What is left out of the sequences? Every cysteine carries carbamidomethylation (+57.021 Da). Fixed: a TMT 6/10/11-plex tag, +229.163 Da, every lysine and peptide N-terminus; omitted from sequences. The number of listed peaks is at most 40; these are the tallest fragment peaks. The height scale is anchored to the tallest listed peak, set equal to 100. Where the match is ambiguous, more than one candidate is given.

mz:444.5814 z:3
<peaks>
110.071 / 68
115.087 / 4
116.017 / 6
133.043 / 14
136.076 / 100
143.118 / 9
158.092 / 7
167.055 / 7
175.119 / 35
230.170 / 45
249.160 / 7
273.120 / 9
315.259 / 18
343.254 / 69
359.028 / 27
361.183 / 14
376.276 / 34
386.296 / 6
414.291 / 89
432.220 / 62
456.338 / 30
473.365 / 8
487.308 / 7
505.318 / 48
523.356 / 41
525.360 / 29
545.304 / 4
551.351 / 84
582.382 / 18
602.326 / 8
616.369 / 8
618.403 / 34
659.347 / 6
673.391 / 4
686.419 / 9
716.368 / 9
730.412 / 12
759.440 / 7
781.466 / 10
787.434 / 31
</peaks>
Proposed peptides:
#1 LLCGGGIAADR (high, 99%)
Chemical formula: C53[13C]4H99N16[15N]O17S | Calculated mass: 1330.7230 Da | Mass error: -0.5 ppm | Explained intensity: 38% | Taxon: Homo sapiens | Neutral mass: 1330.722 Da | Residues whose order the peaks leave open: A9-D10
Peak identities:
immonium C(cam): 133.043
y1-NH3: 158.092
y1: 175.119
cleaved tag: 230.170
y2-NH3: 273.120
a1: 315.259
b1: 343.254
y3: 361.183
y4: 432.220
b2: 456.338
y5: 545.304
y6: 602.326
b3: 616.369
y7: 659.347
b4: 673.391
y8: 716.368
b5: 730.412
a6: 759.440
b6: 787.434

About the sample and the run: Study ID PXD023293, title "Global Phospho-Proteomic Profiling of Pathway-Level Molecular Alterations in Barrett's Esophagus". The sample material stems from Homo sapiens. Conditions of this sample: material: esophageal biopsy; multiplexed: Barrett's esophagus, paired adjacent normal and non-Barrett's control biopsies. The protease here was trypsin. The spectra were recorded on Q Exactive HF-X. The software merged each recognised isotope cluster into one peak at charge 1.